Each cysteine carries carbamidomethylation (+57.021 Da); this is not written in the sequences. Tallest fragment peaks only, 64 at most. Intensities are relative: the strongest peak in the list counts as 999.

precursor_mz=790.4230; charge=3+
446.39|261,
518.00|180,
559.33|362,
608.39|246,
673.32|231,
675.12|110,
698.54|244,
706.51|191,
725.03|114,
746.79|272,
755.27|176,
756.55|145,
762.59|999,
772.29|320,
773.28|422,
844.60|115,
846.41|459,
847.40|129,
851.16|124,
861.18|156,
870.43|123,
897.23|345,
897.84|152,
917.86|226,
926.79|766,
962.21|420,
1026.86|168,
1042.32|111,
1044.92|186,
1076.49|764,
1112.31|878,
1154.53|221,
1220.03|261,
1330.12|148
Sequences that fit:
- FEGALPANQLIQQIESALEVAK (weak)
Peak annotations: {"y4": 446.39, "b5": 518.00, "y5": 559.33, "y11^2": 608.39, "b14^2": 762.59, "y8": 846.41, "y8 13C": 847.40, "b16^2": 870.43, "b17-H2O^2": 897.23, "y17^2": 926.79, "b18^2": 962.21, "b19^2": 1026.86, "b20^2": 1076.49, "b21^2": 1112.31, "b11": 1154.53}

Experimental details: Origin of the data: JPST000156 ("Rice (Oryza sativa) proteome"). The biological material was derived from Oryza sativa. Recorded for this sample: material: undifferentiated cultured cells; extract: tryptic digest; fraction: IEF fraction 1. The sample was digested using trypsin. What were the spectra measured on? LTQ Orbitrap. Fragment tolerance: 0.5 m/z.